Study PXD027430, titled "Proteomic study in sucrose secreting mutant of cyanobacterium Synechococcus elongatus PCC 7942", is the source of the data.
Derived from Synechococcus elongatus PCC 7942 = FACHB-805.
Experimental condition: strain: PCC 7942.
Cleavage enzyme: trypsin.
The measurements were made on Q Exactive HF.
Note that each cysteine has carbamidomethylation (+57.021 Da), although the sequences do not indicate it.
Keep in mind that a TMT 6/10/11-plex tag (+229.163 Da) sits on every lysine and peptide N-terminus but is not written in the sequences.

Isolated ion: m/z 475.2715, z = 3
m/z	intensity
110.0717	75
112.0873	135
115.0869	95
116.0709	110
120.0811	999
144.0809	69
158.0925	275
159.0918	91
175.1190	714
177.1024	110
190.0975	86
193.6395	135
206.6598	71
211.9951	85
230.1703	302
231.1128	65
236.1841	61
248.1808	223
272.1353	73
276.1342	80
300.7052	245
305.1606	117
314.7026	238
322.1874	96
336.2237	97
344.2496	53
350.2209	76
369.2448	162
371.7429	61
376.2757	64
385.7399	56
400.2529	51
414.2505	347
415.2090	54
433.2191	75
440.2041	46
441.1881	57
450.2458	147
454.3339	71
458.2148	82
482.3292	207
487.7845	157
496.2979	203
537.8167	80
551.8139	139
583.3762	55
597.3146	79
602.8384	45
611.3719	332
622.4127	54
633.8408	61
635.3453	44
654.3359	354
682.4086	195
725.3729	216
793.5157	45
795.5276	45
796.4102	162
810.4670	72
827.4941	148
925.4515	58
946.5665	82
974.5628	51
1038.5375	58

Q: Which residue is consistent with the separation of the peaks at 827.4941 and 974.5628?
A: Gap of 147.0687 observed, consistent with residue mass 147.0684 for phenylalanine (F).

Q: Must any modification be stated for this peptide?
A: None to report.

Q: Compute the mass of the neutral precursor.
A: By the relation M = (m/z − 1.00728) × 3, M is 1422.793 Da.

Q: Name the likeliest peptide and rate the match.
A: RLEAAGFQFR
Assignment confidence: almost certain, 99%
Next best: -

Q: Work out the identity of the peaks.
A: y1+ at 175.1190, y2+ at 322.1874, y3+ at 450.2458, y4+ at 597.3146, y5+ at 654.3359, y6+ at 725.3729, y7+ at 796.4102, y8+ at 925.4515, y9+ at 1038.5375, b1++ at 193.6395, b3++ at 314.7026, b4++ at 350.2209, b5++ at 385.7399, b6+ at 827.4941, b6++ at 414.2505, b7+ at 974.5628, b7++ at 487.7845, b8++ at 551.8139, y1-NH3+ at 158.0925, y2-NH3+ at 305.1606, y3-NH3+ at 433.2191, b2-NH3+ at 482.3292, b3-NH3+ at 611.3719, b4-NH3+ at 682.4086, b6-NH3+ at 810.4670, a7+ at 946.5665, internal-FQ at 276.1342, R-NH3 immonium at 112.0873, F immonium at 120.0811, cleaved tag at 230.1703